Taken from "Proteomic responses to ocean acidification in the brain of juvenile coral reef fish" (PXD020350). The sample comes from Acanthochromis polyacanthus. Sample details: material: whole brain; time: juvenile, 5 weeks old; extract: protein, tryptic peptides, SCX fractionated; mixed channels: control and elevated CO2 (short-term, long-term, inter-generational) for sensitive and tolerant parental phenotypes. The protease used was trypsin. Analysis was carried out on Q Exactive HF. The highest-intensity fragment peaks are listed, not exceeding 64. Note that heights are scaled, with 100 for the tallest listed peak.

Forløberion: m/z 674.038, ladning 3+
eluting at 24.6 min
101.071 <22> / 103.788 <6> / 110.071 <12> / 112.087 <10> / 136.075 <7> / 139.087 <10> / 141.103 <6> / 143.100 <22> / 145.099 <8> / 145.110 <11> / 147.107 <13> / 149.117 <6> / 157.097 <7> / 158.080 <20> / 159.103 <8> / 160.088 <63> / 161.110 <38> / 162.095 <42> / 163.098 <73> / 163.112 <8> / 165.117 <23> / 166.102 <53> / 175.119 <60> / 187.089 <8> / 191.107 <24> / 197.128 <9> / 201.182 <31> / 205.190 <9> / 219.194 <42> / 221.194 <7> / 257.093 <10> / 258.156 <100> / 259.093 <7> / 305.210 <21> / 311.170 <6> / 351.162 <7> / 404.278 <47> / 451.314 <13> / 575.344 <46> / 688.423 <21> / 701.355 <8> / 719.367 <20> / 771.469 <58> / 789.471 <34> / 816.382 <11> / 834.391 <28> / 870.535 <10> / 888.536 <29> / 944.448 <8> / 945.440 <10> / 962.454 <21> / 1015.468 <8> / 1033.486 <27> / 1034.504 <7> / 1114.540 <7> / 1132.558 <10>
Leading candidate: [+304.2054]-VGNLTVVAQDSENLTR
Estimated confidence: confident, 99%
Next best: -
Mods: an iTRAQ 8-plex tag on the N-terminus
Molecular formula: C78[13C]7H146N25[15N]O30
Monoisotopic mass: 2019.0903 Da
Share of listed intensity explained: 50%
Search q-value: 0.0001
Protein: Aspartate aminotransferase (A0A3Q1H9V7)
Protein positions: 265-280
Species: Acanthochromis polyacanthus
Neutral mass: 2019.092 Da
Residues whose order the peaks leave open: G2-N3, S11-T15
Identified fragments:
immonium Q 101.07
immonium R-NH3 112.09
y1+ 175.12
y2-H2O+ 258.16
whole tag 305.21
b1+ 404.28
b3+ 575.34
b4+ 688.42
y6-H2O+ 701.36
y6+ 719.37
b5-H2O+ 771.47
b5+ 789.47
y7-H2O+ 816.38
y7+ 834.39
b6-H2O+ 870.54
b6+ 888.54
y8-H2O+ 944.45
y8-NH3+ 945.44
y8+ 962.45
y9-H2O+ 1015.47
y9+ 1033.49
y10-H2O+ 1114.54
y10+ 1132.56